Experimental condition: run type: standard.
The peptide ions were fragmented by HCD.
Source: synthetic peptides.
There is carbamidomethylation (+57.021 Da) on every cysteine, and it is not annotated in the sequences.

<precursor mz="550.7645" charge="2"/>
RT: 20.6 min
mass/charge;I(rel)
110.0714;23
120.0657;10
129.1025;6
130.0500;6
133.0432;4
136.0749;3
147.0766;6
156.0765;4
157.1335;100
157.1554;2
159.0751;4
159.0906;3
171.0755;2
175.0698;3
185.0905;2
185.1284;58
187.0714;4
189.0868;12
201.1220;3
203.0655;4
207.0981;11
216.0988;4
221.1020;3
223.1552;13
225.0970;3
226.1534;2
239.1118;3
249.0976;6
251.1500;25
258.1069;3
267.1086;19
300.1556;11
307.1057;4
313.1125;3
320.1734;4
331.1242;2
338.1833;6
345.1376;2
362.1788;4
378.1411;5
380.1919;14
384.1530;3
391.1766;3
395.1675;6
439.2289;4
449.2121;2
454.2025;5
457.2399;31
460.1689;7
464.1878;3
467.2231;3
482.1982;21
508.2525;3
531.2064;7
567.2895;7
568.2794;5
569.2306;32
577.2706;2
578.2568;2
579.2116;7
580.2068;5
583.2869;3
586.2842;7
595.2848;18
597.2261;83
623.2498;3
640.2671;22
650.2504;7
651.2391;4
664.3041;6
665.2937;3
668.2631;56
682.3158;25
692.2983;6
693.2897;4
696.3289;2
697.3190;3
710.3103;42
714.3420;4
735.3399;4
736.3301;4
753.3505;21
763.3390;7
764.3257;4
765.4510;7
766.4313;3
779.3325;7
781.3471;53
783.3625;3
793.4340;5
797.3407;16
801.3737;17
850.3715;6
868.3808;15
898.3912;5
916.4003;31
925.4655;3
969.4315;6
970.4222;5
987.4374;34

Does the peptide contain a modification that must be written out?
Modifications to report: none.

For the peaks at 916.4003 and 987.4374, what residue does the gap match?
The gap equals 71.0371 and corresponds to alanine (A), which has a residue mass of 71.0371.

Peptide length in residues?
The peptide is 10 residues long.

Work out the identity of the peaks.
[(157.1335, "a2"), (185.1284, "b2"), (781.3471, "b7"), (987.4374, "y9"), (916.4003, "y8"), (457.2399, "y4"), (251.1500, "int HI"), (110.0714, "H immonium"), (482.1982, "int SQEH"), (753.3505, "a7"), (267.1086, "int EH"), (801.3737, "y7"), (380.1919, "int EHI"), (223.1552, "int HI-CO"), (189.0868, "y2-H2O"), (300.1556, "b3"), (207.0981, "y2"), (120.0657, "y1"), (586.2842, "y5"), (460.1689, "int DSQE"), (763.3390, "b7-H2O"), (969.4315, "y9-H2O"), (249.0976, "int EH-H2O"), (395.1675, "int QEH"), (338.1833, "int HIS"), (898.3912, "y8-H2O"), (187.0714, "int AD"), (216.0988, "int SQ"), (764.3257, "b7-NH3"), (320.1734, "int HIS-H2O"), (203.0655, "int DS"), (714.3420, "y6"), (439.2289, "y4-H2O"), (159.0751, "int AD-CO"), (201.1220, "int IS"), (467.2231, "int EHIS"), (697.3190, "y6-NH3"), (313.1125, "int DSQ-H2O"), (508.2525, "int QEHI"), (258.1069, "int QE"), (783.3625, "y7-H2O"), (239.1118, "int EH-CO"), (391.1766, "b7^2+"), (175.0698, "int DS-CO"), (331.1242, "int DSQ"), (345.1376, "int SQE"), (696.3289, "y6-H2O")]

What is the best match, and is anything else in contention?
{"IADSQEHIST": "99%"}